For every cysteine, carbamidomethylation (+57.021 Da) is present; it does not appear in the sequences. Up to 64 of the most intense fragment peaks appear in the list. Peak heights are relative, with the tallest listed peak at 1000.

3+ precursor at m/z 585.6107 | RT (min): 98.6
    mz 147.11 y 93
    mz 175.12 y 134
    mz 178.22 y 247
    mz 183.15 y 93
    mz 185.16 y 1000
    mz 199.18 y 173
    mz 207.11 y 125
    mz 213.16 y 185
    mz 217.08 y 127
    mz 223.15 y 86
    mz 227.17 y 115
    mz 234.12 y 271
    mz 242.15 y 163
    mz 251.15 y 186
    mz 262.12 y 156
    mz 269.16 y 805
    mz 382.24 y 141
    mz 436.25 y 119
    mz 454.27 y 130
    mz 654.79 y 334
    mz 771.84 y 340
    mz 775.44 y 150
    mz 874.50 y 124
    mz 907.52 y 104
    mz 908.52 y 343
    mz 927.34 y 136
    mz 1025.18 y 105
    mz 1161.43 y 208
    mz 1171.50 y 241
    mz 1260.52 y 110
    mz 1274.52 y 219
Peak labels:
y2	269.16
y3	382.24
y10	1171.50
y11 2+	654.79
y13 2+	771.84
b2	213.16
b11	1260.52
y2-H2O	251.15
a2	185.16
internal-LL-CO	199.18
internal-LL	227.17
Matches:
* LVSFHDDSDEDLLHI	90%
Mods: none
Intensity explained: 54%
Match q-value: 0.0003
From protein: Cation-independent mannose-6-phosphate receptor (IGF2R, P11717)
Location: 2477-2491
Organism: Homo sapiens
Neutral mass: 1753.810 Da
Stretches of unproven order: L1-V2, S3-F4, D6-D11, H14-I15

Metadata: The sample was obtained from Homo sapiens. Experimental condition: material: retinal pigment epithelium, organelle-enriched fraction; clinical group: early AMD (Minnesota Grading System stage 2). Peptides were generated by digestion with trypsin. Spectra were acquired on Orbitrap Fusion Lumos.